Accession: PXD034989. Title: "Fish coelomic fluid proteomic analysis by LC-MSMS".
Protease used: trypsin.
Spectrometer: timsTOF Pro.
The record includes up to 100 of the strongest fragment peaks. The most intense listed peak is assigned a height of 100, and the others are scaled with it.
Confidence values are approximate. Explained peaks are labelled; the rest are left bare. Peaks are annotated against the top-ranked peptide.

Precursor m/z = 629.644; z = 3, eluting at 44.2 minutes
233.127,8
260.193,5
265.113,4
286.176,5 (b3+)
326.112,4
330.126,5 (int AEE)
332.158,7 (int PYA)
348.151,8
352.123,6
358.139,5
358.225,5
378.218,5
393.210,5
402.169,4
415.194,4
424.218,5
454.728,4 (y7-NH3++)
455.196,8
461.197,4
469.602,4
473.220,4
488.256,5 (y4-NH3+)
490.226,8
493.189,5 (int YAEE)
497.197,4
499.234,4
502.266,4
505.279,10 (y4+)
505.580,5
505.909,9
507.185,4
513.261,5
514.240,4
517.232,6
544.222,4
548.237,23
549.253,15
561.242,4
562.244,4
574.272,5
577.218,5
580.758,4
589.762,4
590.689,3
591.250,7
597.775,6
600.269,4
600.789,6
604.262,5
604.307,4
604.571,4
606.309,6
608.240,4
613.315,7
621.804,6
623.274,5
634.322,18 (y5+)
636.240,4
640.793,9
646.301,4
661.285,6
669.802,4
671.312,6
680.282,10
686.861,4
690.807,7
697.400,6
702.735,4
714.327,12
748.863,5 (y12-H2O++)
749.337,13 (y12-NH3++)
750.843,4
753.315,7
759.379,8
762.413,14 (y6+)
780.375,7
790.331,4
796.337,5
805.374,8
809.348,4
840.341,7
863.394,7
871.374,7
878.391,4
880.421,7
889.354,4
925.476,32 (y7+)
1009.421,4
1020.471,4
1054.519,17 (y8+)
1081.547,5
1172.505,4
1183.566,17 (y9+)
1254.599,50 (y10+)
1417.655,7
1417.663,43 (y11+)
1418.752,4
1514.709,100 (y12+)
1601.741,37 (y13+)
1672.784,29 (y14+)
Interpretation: TLASPYAEEYKEQMVK 0.99
Mods: none | Calculated mass: 1885.9132 Da | Bonds covered: 11 of 15 | Observed mass: 1885.910 Da